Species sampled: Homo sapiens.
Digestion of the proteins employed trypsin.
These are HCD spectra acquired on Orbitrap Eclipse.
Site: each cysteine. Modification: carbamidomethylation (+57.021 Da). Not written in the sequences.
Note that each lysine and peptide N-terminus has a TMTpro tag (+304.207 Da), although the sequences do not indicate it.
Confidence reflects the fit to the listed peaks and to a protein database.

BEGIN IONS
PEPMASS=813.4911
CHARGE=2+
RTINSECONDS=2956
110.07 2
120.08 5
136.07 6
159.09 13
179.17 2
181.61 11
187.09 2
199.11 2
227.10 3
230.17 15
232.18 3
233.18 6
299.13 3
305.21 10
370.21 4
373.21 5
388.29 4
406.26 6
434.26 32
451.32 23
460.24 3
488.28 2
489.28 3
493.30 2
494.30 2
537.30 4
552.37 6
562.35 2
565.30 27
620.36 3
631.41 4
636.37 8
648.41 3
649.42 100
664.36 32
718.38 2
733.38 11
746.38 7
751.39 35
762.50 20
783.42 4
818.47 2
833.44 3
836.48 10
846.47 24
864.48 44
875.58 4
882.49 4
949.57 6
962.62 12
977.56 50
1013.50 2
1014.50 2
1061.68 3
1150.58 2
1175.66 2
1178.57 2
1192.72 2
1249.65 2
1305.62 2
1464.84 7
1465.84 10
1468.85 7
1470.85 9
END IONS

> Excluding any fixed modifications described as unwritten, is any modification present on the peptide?
Negative.

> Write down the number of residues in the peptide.
9 residues.

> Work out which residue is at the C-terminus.
Residue: lysine (K).

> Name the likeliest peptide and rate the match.
EMVSLLPTK (very high)

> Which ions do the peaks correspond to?
int(PT) (199.11); intact tag (305.21); a1 (406.26); b1 (434.26); y1 (451.32); a2 (537.30); y2 (552.37); b2 (565.30); y3-H2O (631.41); a3 (636.37); y3 (649.42); b3 (664.36); b4-H2O (733.38); b4 (751.39); y4 (762.50); a5 (836.48); b5-H2O (846.47); b5 (864.48); y5 (875.58); a6 (949.57); y6 (962.62); b6 (977.56); y7 (1061.68); b8 (1175.66); y8 (1192.72)

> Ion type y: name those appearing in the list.
y1, y2, y3, y4, y5, y6, y7 and y8.